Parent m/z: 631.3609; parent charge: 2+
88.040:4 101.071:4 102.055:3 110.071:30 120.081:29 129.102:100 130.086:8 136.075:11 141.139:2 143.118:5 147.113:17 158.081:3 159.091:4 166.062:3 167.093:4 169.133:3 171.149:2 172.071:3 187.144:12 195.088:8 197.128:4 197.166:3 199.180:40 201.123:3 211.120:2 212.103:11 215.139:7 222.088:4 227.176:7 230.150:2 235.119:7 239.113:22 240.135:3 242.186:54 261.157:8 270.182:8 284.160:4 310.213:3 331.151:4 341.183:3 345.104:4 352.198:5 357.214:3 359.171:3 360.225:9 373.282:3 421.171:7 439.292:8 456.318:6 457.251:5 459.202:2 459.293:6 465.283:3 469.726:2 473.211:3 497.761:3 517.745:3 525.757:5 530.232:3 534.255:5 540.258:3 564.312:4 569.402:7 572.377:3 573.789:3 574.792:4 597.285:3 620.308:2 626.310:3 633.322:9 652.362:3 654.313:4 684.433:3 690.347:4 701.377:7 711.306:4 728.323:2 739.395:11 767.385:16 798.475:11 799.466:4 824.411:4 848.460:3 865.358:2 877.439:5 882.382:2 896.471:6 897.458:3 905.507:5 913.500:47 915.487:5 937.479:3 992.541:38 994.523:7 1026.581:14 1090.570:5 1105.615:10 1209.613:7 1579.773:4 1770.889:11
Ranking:
1. (+57.02)-VLSGEFIVVNK	0.90
Mods: carbamidomethylation on the N-terminus; Share of listed intensity explained: 37%; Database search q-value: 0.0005; Measured neutral mass: 1260.707 Da; Residues the ladder does not order: G4-F6
What each peak is: 102.06 = immonium E | 120.08 = immonium F | 129.10 = a1 | 130.09 = y1-17 | 147.11 = y1 | 242.19 = a2 | 261.16 = y2 | 270.18 = b2 | 357.21 = b3 | 360.23 = y3 | 421.17 = internal SGEF | 459.29 = y4 | 572.38 = y5 | 690.35 = b6 | 905.51 = y8 | 992.54 = y9 | 1105.62 = y10

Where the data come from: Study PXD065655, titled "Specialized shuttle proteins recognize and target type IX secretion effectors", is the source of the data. Derived from Flavobacterium johnsoniae. Sample details: strain: CJ1827 (streptomycin-resistant derivative of ATCC 17061); material: cell lysate; medium: Casitone Yeast Extract (CYE); extract: anti-GFP co-immunoprecipitation after DSSO cross-linking. Cleaved with trypsin. Run on Q Exactive Plus. Where isotope peaks gave a fragment's charge, it was converted to its singly charged m/z.